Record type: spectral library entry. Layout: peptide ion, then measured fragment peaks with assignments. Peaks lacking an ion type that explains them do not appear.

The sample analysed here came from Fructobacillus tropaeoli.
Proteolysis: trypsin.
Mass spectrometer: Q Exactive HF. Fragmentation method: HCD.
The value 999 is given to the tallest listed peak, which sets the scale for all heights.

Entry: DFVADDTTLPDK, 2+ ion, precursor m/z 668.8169
70.066	35	imm(P)
72.081	473	imm(V)
74.061	14	imm(T)
84.081	41	imm(K-NH3)
86.097	232	imm(L/I)
88.040	24	a1
120.081	137	imm(F)
129.102	77	y1-H2O
130.086	29	y1-NH3
143.117	57	internal VA-CO
147.113	119	y1
171.113	52	internal VA
185.092	19	internal PD-CO
213.087	36	internal PD
215.139	11	internal TL
219.149	27	internal FV-CO
235.107	999	a2
247.142	10	internal FV
262.139	69	y2
263.102	722	b2
286.137	19	internal VAD
332.110	12	internal DDT
341.180	41	y3-H2O
359.192	576	y3
362.170	120	b3
401.164	15	internal VADD
403.145	19	internal ADDT
433.210	14	b4
472.274	56	y4
573.320	23	y5
674.369	29	y6
975.462	16	y9
Confidence: firm, 99%